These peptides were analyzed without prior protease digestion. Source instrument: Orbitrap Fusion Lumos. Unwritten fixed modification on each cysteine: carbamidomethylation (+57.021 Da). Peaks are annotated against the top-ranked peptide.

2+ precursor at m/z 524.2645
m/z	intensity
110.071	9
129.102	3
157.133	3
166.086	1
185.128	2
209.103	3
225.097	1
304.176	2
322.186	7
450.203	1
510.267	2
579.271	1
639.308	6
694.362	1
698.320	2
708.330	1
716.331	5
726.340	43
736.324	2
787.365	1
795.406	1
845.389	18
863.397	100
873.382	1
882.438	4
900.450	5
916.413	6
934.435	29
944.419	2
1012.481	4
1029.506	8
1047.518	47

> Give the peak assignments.
- y1, 166.086
- y4, 510.267
- y5, 639.308
- y6, 726.340
- y7, 863.397
- y8, 934.435
- b2, 185.128
- b3, 322.186
- b6, 694.362
- b7, 795.406
- b8, 882.438
- y6-H2O, 708.330
- y7-H2O, 845.389
- b3-H2O, 304.176
- a2, 157.133
- parent, 1047.518
- int. AH, 209.103
- int. HS, 225.097
- imm H, 110.071

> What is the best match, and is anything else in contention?
LAHSERTSF, 0.99

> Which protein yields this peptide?
NAD(P)H dehydrogenase [quinone] 1 (NQO1, P15559, Homo sapiens), residues 10 to 18.

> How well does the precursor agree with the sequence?
Compared with the calculated m/z (524.2645), the error amounts to -0.1 ppm.